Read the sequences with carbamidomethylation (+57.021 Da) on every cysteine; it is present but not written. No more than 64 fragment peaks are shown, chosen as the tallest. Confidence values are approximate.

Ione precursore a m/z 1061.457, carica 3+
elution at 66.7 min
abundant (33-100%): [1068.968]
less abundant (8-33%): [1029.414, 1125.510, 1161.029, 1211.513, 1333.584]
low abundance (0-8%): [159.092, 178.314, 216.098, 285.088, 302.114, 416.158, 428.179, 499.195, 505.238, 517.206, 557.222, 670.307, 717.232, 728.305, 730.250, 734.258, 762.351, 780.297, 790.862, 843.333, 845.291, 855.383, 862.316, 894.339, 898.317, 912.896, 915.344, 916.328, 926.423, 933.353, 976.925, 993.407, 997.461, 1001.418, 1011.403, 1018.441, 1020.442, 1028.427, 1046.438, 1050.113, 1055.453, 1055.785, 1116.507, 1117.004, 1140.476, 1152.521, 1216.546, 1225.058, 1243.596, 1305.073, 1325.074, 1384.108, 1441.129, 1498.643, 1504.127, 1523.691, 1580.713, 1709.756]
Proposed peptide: WN[+0.9840]NTGCQALPSQDEGPSKAFVNCDENSR (very high, 98%)
Elemental formula: C130H196N40O50S2 | Calculated monoisotopic mass: 3181.3465 Da | Share of listed intensity explained: 92% | Cleavages seen: 22 of 27 | Protein match: Polymeric immunoglobulin receptor (PIGR, P01833) | Protein positions: 498-525 | Neutral mass: 3181.349 Da | Order not fixed by the main ion series: P16-S17, C23-D24, E25-R28
Identified fragments:
ion	m/z
y19^2	1068.968
y20^2	1125.510
y21^2	1161.029
y24^2	1333.584
b9-17	1029.414
y10	1211.513
y7	894.339
b9	1046.438
y9	1140.476
y22-17^2	1216.546
b8-17	916.328
W immonium	159.092
y22^2	1225.058
y23^2	1305.073
y15^2	855.383
y8	993.407
precursor-17^3	1055.785
y25^2	1384.108
y4	505.238
y14^2	790.862
y18^2	1020.442
b8	933.353
y16^2	912.896
b9-18	1028.427
b2	302.114
b3	416.158
y14	1580.713
b7-17	845.291
b4	517.206
y20-17^2	1117.004
y27^2	1498.643
y26^2	1441.129
a9	1018.441
y13^2	762.351
y6	780.297
y17^2	976.925
y15	1709.756
b2-17	285.088
internal-PSQD	428.179
b6-17	717.232
b8-18	915.344
b7	862.316
precursor-18^3	1055.453
y24-17^2	1325.074
b4-18	499.195
b6	734.258
y11^2	670.307
y13	1523.691
internal-NT	216.098
internal-PSQDE	557.222
y21-17^2	1152.521
y20-18^2	1116.507

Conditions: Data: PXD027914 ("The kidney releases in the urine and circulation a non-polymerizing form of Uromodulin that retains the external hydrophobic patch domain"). organism=Homo sapiens. Protease for the digest: trypsin. Precursors were fragmented using HCD.